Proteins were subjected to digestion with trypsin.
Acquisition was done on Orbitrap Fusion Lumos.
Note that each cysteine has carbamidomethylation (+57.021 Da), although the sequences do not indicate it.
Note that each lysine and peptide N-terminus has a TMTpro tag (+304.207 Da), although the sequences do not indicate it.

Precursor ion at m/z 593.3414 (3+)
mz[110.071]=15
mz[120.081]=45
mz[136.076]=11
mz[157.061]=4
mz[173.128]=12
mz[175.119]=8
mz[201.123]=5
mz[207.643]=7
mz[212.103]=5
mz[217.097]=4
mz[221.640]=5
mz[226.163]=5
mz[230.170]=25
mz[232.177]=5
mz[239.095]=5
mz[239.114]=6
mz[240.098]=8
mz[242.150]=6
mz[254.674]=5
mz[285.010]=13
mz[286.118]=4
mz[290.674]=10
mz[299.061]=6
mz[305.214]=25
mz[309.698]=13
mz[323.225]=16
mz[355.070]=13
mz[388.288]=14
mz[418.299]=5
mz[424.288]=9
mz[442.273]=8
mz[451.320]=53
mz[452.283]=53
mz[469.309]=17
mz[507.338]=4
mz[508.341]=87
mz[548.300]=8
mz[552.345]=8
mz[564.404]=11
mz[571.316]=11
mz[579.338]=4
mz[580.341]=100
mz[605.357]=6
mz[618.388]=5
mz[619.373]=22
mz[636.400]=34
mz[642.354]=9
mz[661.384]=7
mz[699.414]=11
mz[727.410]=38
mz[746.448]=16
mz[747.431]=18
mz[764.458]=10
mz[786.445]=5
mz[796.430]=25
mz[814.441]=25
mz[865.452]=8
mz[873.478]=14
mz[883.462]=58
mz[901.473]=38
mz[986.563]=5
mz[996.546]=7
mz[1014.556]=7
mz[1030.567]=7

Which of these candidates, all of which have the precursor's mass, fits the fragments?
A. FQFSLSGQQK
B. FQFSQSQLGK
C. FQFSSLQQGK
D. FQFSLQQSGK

Answer: C

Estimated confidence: very high
Fragment annotation: 451.320: y1, 226.163: y1^2, 508.341: y2, 254.674: y2^2, 636.400: y3, 764.458: y4, 452.283: b1, 580.341: b2, 727.410: b3, 814.441: b4, 901.473: b5, 1014.556: b6, 618.388: y3-H2O, 619.373: y3-NH3, 746.448: y4-H2O, 747.431: y4-NH3, 796.430: b4-H2O, 883.462: b5-H2O, 996.546: b6-H2O, 424.288: a1, 552.345: a2, 699.414: a3, 786.445: a4, 873.478: a5, 986.563: a6, 173.128: int(SL-CO), 201.123: int(SL), 242.150: int(LQ), 120.081: imm F, 305.214: tag ion